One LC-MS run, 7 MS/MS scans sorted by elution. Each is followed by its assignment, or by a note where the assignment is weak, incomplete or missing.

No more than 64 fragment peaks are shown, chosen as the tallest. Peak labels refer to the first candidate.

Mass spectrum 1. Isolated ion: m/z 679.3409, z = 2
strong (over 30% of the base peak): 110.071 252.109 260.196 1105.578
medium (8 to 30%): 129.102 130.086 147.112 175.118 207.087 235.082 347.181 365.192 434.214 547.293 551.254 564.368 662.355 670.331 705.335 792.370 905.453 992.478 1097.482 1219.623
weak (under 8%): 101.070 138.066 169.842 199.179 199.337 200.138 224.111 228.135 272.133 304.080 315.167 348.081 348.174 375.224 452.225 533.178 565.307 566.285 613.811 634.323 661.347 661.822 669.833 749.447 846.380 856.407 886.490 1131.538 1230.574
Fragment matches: {"110.071": "imm. H", "129.102": "y1-H2O", "130.086": "y1-NH3", "147.112": "y1", "200.138": "internal NL-CO", "224.111": "a2", "228.135": "internal NL", "235.082": "b2-NH3", "252.109": "b2", "260.196": "y2", "315.167": "internal NLS", "347.181": "b3-H2O", "365.192": "b3", "375.224": "y3", "434.214": "b4-H2O", "452.225": "b4", "547.293": "b5-H2O", "565.307": "b5", "634.323": "b6-H2O", "669.833": "precursor-H2O++", "670.331": "precursor-NH3++", "705.335": "y7", "792.370": "y8", "905.453": "y9", "992.478": "y10", "1097.482": "b11", "1105.578": "y11", "1219.623": "y12"}
Suggested sequence: HNLSISGGSEDLK selected as M+1 (confidence 99%)
Mods: none
Share of listed intensity explained: 76%
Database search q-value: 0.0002
Observed mass: 1356.667 Da (M+1 peak)

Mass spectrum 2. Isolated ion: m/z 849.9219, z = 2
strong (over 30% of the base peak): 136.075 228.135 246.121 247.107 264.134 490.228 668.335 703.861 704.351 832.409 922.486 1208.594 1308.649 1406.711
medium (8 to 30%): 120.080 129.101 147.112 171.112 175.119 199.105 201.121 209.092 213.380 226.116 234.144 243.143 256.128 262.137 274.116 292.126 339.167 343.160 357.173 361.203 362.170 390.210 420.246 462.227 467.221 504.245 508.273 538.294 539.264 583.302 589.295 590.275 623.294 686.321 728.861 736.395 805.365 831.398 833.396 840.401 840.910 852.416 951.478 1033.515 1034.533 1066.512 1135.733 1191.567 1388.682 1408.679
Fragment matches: {"129.101": "y1-H2O", "136.075": "imm. Y", "147.112": "y1", "234.144": "y2", "256.128": "internal PTG", "264.134": "a2", "274.116": "b2-H2O", "292.126": "b2", "357.173": "internal PTGT", "362.170": "internal YPT", "420.246": "y4", "490.228": "b4", "583.302": "y5", "703.861": "y13++", "840.910": "precursor-NH3++", "922.486": "y8", "1033.515": "y9-NH3", "1191.567": "y11-NH3", "1208.594": "y11", "1388.682": "y13-H2O", "1406.711": "y13"}
Suggested sequence: QYPTGTQPELYSVSK selected as M+1 (confidence 99%)
Mods: none
Share of listed intensity explained: 41%
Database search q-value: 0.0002
Observed mass: 1697.829 Da (M+1 peak)

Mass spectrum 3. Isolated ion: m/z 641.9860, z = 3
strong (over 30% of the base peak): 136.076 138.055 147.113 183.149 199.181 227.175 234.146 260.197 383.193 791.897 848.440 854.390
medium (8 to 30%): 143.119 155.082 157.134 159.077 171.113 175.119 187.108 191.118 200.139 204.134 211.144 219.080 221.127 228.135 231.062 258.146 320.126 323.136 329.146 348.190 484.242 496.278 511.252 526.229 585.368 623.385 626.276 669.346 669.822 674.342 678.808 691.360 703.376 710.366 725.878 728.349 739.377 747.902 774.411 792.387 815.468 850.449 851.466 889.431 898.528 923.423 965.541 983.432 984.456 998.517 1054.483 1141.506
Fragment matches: {"136.076": "imm. Y", "147.113": "y1", "157.134": "a2", "329.146": "internal AGAE", "348.190": "y3", "511.252": "y4", "626.276": "y5", "669.346": "b7", "739.377": "y6", "851.466": "b9-H2O", "854.390": "y7", "983.432": "y8", "1054.483": "y9", "1141.506": "y10"}
Suggested sequence: IAGAELNISAEDIDYSNK selected as M+1 (confidence 98%)
Mods: none
Share of listed intensity explained: 21%
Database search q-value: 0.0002
Observed mass: 1922.936 Da (M+1 peak)

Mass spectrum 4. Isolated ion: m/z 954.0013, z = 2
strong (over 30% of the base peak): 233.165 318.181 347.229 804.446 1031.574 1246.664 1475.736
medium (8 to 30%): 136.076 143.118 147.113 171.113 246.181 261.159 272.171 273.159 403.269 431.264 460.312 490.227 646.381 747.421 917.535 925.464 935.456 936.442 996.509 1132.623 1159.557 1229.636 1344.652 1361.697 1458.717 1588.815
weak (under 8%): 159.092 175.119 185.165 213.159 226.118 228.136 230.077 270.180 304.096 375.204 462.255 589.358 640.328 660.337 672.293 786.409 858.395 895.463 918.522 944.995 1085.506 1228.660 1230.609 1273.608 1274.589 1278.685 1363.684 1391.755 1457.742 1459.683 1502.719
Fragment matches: {"143.118": "a2", "147.113": "y1", "171.113": "b2", "228.136": "internal IN", "230.077": "internal ND", "233.165": "internal IF-CO", "246.181": "y2", "261.159": "internal IF", "318.181": "b3", "347.229": "y3", "375.204": "internal FIN", "403.269": "a4", "431.264": "b4", "460.312": "y4", "490.227": "internal FIND", "589.358": "y5", "646.381": "y6", "660.337": "b6", "747.421": "y7", "786.409": "y15-NH3++", "804.446": "y8", "858.395": "b8-NH3", "917.535": "y9", "944.995": "precursor-NH3++", "1031.574": "y10", "1132.623": "y11", "1228.660": "y12-H2O", "1229.636": "y12-NH3", "1246.664": "y12", "1344.652": "y13-NH3", "1361.697": "y13", "1458.717": "y14-NH3", "1475.736": "y14", "1588.815": "y15"}
Suggested sequence: GIFINDNTNLGTGEITVK selected as M+1 (confidence 99%)
Mods: none
Share of listed intensity explained: 75%
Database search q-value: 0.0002
Protein: Histidine biosynthesis bifunctional protein HisB (hisB, A0ABY0UDT3)
Observed mass: 1905.988 Da (M+1 peak)

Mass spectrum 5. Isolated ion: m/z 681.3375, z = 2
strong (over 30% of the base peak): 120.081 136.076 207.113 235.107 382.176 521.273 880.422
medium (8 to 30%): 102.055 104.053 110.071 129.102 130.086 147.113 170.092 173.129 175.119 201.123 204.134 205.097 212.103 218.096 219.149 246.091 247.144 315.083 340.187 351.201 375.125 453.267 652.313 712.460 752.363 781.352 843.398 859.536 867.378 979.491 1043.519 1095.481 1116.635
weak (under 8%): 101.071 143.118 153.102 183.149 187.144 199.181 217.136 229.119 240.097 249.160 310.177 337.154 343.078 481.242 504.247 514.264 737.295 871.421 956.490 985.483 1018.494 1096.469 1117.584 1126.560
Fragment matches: {"102.055": "imm. E", "104.053": "imm. M", "120.081": "imm. F", "129.102": "y1-H2O", "130.086": "y1-NH3", "136.076": "imm. Y", "147.113": "y1", "201.123": "internal VE-CO", "207.113": "a2", "212.103": "internal PN", "219.149": "internal FV-CO", "229.119": "internal VE", "235.107": "b2", "247.144": "internal FV", "310.177": "y2", "382.176": "b3", "481.242": "b4", "504.247": "y4-NH3", "521.273": "y4", "652.313": "y5", "781.352": "y6", "880.422": "y7", "979.491": "y8", "1126.560": "y9"}
Suggested sequence: SFFVVEMPNYK selected as M+1 (confidence 99%)
Mods: none
Share of listed intensity explained: 60%
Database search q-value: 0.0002
Observed mass: 1360.660 Da (M+1 peak)

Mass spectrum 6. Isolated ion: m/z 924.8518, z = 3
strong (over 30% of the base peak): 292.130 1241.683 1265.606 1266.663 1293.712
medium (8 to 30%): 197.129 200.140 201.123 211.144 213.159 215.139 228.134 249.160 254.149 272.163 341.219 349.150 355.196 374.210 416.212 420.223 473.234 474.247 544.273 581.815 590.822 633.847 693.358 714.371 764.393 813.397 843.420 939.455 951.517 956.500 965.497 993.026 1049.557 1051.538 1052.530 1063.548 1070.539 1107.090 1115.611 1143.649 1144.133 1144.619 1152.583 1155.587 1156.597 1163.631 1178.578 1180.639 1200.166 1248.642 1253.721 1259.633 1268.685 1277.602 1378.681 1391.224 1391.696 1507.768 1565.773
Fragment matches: {"201.123": "b2", "254.149": "b3-H2O", "272.163": "b3", "355.196": "b4-H2O", "1143.649": "y22++", "1200.166": "y23++", "1241.683": "b25++", "1253.721": "y12"}
Suggested sequence: LSATLGSGINFITDKPILNGSVLLGDR selected as M+1 (confidence 50%); or LSATLGSGIN[Deamidated]FITDKPILNGSVLLGDR (confidence 10%); or something else (confidence 40%)
Observed mass: 2771.534 Da (M+1 peak)

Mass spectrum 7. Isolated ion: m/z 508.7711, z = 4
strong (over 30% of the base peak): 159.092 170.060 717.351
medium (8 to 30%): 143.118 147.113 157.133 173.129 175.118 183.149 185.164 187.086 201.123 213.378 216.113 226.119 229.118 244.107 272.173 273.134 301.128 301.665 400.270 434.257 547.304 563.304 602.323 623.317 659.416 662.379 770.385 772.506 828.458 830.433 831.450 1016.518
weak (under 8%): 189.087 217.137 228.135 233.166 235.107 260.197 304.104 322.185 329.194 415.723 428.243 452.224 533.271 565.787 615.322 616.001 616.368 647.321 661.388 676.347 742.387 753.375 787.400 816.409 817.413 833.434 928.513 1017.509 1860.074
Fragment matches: {"159.092": "imm. W", "175.118": "y1", "201.123": "internal ID-CO", "228.135": "internal IN", "229.118": "internal ID", "272.173": "y2", "273.134": "internal NW-CO", "301.128": "internal NW", "301.665": "y5++", "400.270": "y3", "415.723": "y7++", "565.787": "y9++", "602.323": "y5", "615.322": "y15+++", "623.317": "b5-NH3", "717.351": "y6", "753.375": "y12++", "770.385": "b6-NH3", "787.400": "b6", "817.413": "y13++", "830.433": "y7", "1016.518": "y8"}
Suggested sequence: WPIKDFINWIDSDKPR selected as M+2 (confidence 99%)
Mods: none
Share of listed intensity explained: 48%
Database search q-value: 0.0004
Observed mass: 2031.055 Da (M+2 peak)

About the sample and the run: Taxonomy: Maribacter sp. MAR_2009_72. Cells pelleted, bead-beating lysis, short SDS-PAGE run, in-gel trypsin digestion, C18 desalting; EASY-nLC 1200 with self-packed C18 column, 85 min gradient, Q Exactive HF data-dependent top 15 acquisition, label-free quantification. Sample conditions: strain: MAR_2009_72 (DSM 29384); material: cells; medium: HaHa_100V with 0.3 g/L casamino acids; treatment: galactose; dose: 2 g/L; time: harvest at OD600 0.25. The proteins had been digested by trypsin. Which instrument and fragmentation? Q Exactive HF and HCD.